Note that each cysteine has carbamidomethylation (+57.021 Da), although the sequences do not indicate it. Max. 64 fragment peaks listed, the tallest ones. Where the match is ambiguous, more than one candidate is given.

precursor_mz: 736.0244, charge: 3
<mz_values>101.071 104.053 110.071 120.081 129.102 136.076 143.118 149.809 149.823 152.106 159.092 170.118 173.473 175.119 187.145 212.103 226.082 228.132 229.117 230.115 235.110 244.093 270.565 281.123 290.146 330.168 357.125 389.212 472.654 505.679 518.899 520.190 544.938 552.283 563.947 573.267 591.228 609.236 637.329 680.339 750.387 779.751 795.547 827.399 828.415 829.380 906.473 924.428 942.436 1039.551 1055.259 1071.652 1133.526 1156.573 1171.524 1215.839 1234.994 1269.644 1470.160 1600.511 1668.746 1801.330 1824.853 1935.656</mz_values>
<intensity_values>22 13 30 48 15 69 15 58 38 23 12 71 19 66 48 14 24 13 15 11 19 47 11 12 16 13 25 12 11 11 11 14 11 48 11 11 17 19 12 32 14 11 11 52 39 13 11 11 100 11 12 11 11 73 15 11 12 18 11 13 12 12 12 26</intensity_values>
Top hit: ENMYAVQTLK[hydroxyisobutyryl]DFQYVDR
Match probability: 0.90
Mass error: +4.6 ppm
Backbone bonds with an ion: 11 of 16
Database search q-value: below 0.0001
Protein match: Epsin-1 (Epn1, Q80VP1)
Precursor neutral mass: 2205.051 Da
Ions assigned: 101.07 = imm(Q) | 104.05 = imm(M) | 120.08 = imm(F) | 136.08 = imm(Y) | 175.12 = y1 | 212.10 = int QT-H2O | 226.08 = b2-H2O | 230.12 = int QT | 235.11 = int YA | 244.09 = b2 | 290.15 = y2 | 330.17 = int K[hydroxyisobutyryl]D | 357.13 = b3-H2O | 389.21 = y3 | 520.19 = b4-H2O | 552.28 = y4 | 591.23 = b5-H2O | 609.24 = b5 | 680.34 = y5 | 827.40 = y6 | 924.43 = y7-H2O | 942.44 = y7 | 1156.57 = y8 | 1269.64 = y9

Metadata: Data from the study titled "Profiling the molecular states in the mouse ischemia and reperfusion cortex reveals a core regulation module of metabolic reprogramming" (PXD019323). Origin (species): Mus musculus. Proteins were digested with trypsin. Acquisition: HCD on Q Exactive Plus.